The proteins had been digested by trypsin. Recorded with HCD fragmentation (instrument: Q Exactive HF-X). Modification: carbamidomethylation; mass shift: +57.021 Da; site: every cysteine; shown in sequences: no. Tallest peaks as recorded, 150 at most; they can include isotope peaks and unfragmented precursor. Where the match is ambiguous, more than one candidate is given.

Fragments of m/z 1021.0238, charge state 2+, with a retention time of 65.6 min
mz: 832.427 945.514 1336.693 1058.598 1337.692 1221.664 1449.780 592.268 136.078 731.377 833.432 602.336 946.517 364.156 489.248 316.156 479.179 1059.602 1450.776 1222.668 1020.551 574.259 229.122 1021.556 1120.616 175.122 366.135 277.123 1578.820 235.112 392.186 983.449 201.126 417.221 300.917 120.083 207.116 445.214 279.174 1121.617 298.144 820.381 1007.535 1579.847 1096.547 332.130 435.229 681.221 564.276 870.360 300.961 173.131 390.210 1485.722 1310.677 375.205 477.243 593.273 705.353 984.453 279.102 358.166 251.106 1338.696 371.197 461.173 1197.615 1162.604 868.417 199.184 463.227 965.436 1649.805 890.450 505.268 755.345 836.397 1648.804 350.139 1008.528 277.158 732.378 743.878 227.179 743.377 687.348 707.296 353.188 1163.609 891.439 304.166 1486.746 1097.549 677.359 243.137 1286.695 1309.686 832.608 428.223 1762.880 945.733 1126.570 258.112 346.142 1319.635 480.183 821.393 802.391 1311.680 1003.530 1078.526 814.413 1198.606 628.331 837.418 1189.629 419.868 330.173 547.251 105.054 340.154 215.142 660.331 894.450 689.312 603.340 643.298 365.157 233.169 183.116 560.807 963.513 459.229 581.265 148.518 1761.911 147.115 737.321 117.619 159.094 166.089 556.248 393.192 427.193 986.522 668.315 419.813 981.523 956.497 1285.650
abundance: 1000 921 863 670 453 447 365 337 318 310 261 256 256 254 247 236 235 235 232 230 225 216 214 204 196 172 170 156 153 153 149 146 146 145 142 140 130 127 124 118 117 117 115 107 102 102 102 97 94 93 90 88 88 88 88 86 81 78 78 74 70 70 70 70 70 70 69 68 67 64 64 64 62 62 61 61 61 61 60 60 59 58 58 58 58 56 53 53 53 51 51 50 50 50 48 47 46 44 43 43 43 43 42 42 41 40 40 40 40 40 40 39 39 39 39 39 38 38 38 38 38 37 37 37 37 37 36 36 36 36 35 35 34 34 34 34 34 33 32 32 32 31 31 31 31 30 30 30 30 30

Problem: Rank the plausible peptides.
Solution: LDSFEIDYLITEINAER
How sure: 99%

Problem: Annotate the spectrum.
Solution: 175.12 [y1] | 304.17 [y2] | 375.21 [y3] | 489.25 [y4] | 602.34 [y5] | 731.38 [y6] | 832.43 [y7] | 945.51 [y8] | 1058.60 [y9] | 1221.66 [y10] | 1336.69 [y11] | 1449.78 [y12] | 1578.82 [y13] | 229.12 [b2] | 316.16 [b3] | 463.23 [b4] | 592.27 [b5] | 705.35 [b6] | 820.38 [b7] | 983.45 [b8] | 1310.68 [b11] | 814.41 [y7-H2O] | 660.33 [y11-NH3++] | 298.14 [b3-H2O] | 445.21 [b4-H2O] | 574.26 [b5-H2O] | 687.35 [b6-H2O] | 965.44 [b8-H2O] | 1078.53 [b9-H2O] | 201.13 [a2] | 435.23 [a4] | 564.28 [a5] | 677.36 [a6] | 199.18 [int LI-CO] | 207.12 [int SF-CO] | 215.14 [int IT] | 227.18 [int LI] | 235.11 [int SF] | 243.14 [int EI] | 251.11 [int DY-CO] | 277.12 [int FE] | 277.16 [int YL] | 279.10 [int DY] | 332.13 [int DSF-H2O] | 340.15 [int EID-H2O] | 346.14 [int SFE-H2O] | 350.14 [int DSF] | 358.17 [int EID] | 364.16 [int SFE] | 390.21 [int FEI] | 392.19 [int IDY] | 428.22 [int EINA] | 477.24 [int SFEI] | 120.08 [imm. F] | 136.08 [imm. Y] | 365.16 [int SFE 13C] | 393.19 [int IDY 13C] | 593.27 [b5 13C] | 603.34 [y5 13C] | 732.38 [y6 13C] | 833.43 [y7 13C] | 946.52 [y8 13C] | 984.45 [b8 13C] | 1059.60 [y9 13C] | 1222.67 [y10 13C] | 1311.68 [b11 13C] | 1337.69 [y11 13C] | 1338.70 [y11 13C2] | 1450.78 [y12 13C]

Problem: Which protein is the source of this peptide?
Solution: histidine kinase (BTBSAS_10289, A0A1D2KC60, Brochothrix thermosphacta), residues 179 to 195.

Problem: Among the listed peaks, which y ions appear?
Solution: y1, y2, y3, y4, y5, y6, y7, y8, y9, y10, y11, y12 and y13.

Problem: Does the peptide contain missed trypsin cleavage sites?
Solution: It has none.

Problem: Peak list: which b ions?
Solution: b2, b3, b4, b5, b6, b7, b8 and b11.